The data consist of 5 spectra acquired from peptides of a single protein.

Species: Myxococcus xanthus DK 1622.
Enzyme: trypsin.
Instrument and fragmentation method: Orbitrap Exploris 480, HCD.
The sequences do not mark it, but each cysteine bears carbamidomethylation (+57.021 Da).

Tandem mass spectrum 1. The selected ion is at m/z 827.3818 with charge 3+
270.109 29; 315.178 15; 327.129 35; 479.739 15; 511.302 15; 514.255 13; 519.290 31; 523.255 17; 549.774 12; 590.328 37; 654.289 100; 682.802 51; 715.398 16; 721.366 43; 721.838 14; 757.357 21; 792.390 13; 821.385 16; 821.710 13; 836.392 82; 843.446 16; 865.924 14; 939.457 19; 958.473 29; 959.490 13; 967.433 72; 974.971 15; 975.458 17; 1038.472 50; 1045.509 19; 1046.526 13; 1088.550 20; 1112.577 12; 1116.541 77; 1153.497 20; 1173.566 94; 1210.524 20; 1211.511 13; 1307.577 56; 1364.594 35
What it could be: {"TGRPVGFGADSAGPGDAMDMASSVAR": 0.99}
Peak assignments:
270.109 29 [int PGD]; 315.178 15 [b3]; 327.129 35 [int GPGD]; 479.739 15 [b10++]; 511.302 15 [b5]; 514.255 13 [b11-H2O++]; 519.290 31 [y5]; 523.255 17 [b11++]; 549.774 12 [b12-H2O++]; 590.328 37 [y6]; 654.289 100 [y13++]; 682.802 51 [y14++]; 715.398 16 [b7]; 721.366 43 [y7]; 721.838 14 [b16++]; 757.357 21 [b17++]; 792.390 13 [?]; 821.385 16 [p-H2O+++]; 821.710 13 [p-NH3+++]; 836.392 82 [y8]; 843.446 16 [b9]; 865.924 14 [?]; 939.457 19 [?]; 958.473 29 [b10]; 959.490 13 [?]; 967.433 72 [y9]; 974.971 15 [?]; 975.458 17 [?]; 1038.472 50 [y10]; 1045.509 19 [b11]; 1046.526 13 [?]; 1088.550 20 [a12]; 1112.577 12 [?]; 1116.541 77 [b12]; 1153.497 20 [y11]; 1173.566 94 [b13]; 1210.524 20 [y12]; 1211.511 13 [?]; 1307.577 56 [y13]; 1364.594 35 [y14]

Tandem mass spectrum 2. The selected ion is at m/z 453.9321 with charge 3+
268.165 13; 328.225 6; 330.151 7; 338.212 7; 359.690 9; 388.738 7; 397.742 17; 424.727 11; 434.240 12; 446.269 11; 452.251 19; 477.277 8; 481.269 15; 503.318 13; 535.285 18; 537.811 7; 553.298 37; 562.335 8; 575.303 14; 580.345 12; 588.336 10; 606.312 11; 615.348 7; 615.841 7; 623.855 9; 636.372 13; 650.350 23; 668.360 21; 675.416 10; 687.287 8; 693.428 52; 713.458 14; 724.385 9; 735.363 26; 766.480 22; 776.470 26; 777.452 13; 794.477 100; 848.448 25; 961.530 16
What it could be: {"IATLLLEESSKR": 0.99}
Peak assignments:
268.165 13 [b3-H2O]; 328.225 6 [int TLL]; 330.151 7 [?]; 338.212 7 [?]; 359.690 9 [?]; 388.738 7 [?]; 397.742 17 [?]; 424.727 11 [y7++]; 434.240 12 [?]; 446.269 11 [?]; 452.251 19 [?]; 477.277 8 [y4]; 481.269 15 [y8++]; 503.318 13 [?]; 535.285 18 [?]; 537.811 7 [y9++]; 553.298 37 [?]; 562.335 8 [?]; 575.303 14 [?]; 580.345 12 [?]; 588.336 10 [y10++]; 606.312 11 [?]; 615.348 7 [?]; 615.841 7 [?]; 623.855 9 [y11++]; 636.372 13 [?]; 650.350 23 [?]; 668.360 21 [?]; 675.416 10 [?]; 687.287 8 [?]; 693.428 52 [?]; 713.458 14 [?]; 724.385 9 [?]; 735.363 26 [y6]; 766.480 22 [?]; 776.470 26 [?]; 777.452 13 [?]; 794.477 100 [?]; 848.448 25 [y7]; 961.530 16 [y8]

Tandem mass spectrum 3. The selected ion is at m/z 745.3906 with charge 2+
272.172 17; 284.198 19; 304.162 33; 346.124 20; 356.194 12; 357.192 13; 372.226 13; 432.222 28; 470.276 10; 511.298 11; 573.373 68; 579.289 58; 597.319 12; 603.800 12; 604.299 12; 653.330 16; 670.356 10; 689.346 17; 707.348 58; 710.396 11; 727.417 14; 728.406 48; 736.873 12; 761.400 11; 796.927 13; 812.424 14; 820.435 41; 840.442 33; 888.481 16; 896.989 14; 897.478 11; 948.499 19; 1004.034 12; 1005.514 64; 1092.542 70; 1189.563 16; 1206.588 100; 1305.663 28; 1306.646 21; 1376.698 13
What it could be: {"IAVNSGQLQFQRE": 0.99}
Peak assignments:
272.172 17 [?]; 284.198 19 [b3]; 304.162 33 [y2]; 346.124 20 [?]; 356.194 12 [?]; 357.192 13 [?]; 372.226 13 [?]; 432.222 28 [y3]; 470.276 10 [?]; 511.298 11 [?]; 573.373 68 [?]; 579.289 58 [y4]; 597.319 12 [?]; 603.800 12 [y10++]; 604.299 12 [y10++ isotope]; 653.330 16 [y11++]; 670.356 10 [b7]; 689.346 17 [y5-H2O]; 707.348 58 [y5]; 710.396 11 [?]; 727.417 14 [?]; 728.406 48 [?]; 736.873 12 [p-NH3++]; 761.400 11 [?]; 796.927 13 [?]; 812.424 14 [?]; 820.435 41 [y6]; 840.442 33 [?]; 888.481 16 [?]; 896.989 14 [?]; 897.478 11 [?]; 948.499 19 [y7]; 1004.034 12 [?]; 1005.514 64 [y8]; 1092.542 70 [y9]; 1189.563 16 [y10-NH3]; 1206.588 100 [y10]; 1305.663 28 [y11]; 1306.646 21 [?]; 1376.698 13 [y12]

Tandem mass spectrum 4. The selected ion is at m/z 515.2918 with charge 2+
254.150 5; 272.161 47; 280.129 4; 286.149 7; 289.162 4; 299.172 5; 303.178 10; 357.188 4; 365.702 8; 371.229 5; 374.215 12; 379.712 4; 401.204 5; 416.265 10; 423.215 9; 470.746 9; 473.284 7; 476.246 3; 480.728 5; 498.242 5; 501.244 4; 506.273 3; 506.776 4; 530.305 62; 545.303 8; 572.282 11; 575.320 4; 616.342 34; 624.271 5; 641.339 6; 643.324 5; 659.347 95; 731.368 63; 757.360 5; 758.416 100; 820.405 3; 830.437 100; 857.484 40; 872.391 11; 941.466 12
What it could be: {"TAVVEGVAQR": 0.90}
Peak assignments:
254.150 5 [b3-H2O]; 272.161 47 [b3]; 280.129 4 [?]; 286.149 7 [y2-NH3]; 289.162 4 [?]; 299.172 5 [int VAQ]; 303.178 10 [y2]; 357.188 4 [y3-NH3]; 365.702 8 [?]; 371.229 5 [b4]; 374.215 12 [y3]; 379.712 4 [y7++]; 401.204 5 [?]; 416.265 10 [?]; 423.215 9 [?]; 470.746 9 [?]; 473.284 7 [y4]; 476.246 3 [?]; 480.728 5 [?]; 498.242 5 [?]; 501.244 4 [?]; 506.273 3 [?]; 506.776 4 [p-NH3++]; 530.305 62 [y5]; 545.303 8 [?]; 572.282 11 [?]; 575.320 4 [?]; 616.342 34 [?]; 624.271 5 [?]; 641.339 6 [y6-H2O]; 643.324 5 [?]; 659.347 95 [y6]; 731.368 63 [?]; 757.360 5 [?]; 758.416 100 [y7]; 820.405 3 [?]; 830.437 100 [?]; 857.484 40 [y8]; 872.391 11 [?]; 941.466 12 [?]

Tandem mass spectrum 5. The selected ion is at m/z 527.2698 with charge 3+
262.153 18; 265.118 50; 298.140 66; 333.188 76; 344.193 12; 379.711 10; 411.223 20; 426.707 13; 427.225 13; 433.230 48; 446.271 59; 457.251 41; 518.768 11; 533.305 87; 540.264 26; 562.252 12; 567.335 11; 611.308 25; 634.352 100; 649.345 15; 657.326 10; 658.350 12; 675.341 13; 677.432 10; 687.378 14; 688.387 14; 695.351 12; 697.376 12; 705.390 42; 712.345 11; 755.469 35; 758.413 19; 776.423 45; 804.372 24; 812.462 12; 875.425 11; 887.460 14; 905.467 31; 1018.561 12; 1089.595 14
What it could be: {"YTPEALEAATSLASR": 0.99}
Peak assignments:
262.153 18 [y2]; 265.118 50 [b2]; 298.140 66 [int PEA]; 333.188 76 [y3]; 344.193 12 [y7-H2O++]; 379.711 10 [y8-H2O++]; 411.223 20 [int PEAL]; 426.707 13 [?]; 427.225 13 [?]; 433.230 48 [?]; 446.271 59 [y4]; 457.251 41 [?]; 518.768 11 [?]; 533.305 87 [y5]; 540.264 26 [int PEALE]; 562.252 12 [b5]; 567.335 11 [?]; 611.308 25 [int PEALEA]; 634.352 100 [y6]; 649.345 15 [y13-H2O++]; 657.326 10 [b6-H2O]; 658.350 12 [y13++]; 675.341 13 [b6]; 677.432 10 [?]; 687.378 14 [y7-H2O]; 688.387 14 [?]; 695.351 12 [?]; 697.376 12 [?]; 705.390 42 [y7]; 712.345 11 [?]; 755.469 35 [?]; 758.413 19 [y8-H2O]; 776.423 45 [y8]; 804.372 24 [b7]; 812.462 12 [?]; 875.425 11 [b8]; 887.460 14 [y9-H2O]; 905.467 31 [y9]; 1018.561 12 [y10]; 1089.595 14 [y11]

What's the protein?
ClpA/B family protein (MXAN_4178, Q1D4S0).

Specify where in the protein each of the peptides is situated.
TAVVEGVAQR (309-318), YTPEALEAATSLASR (460-474), TGRPVGFGADSAGPGDAMDMASSVAR (700-725), IATLLLEESSKR (753-764), IAVNSGQLQFQRE (827-839).

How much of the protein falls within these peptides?
Sequence coverage: 76/839 residues, 9%.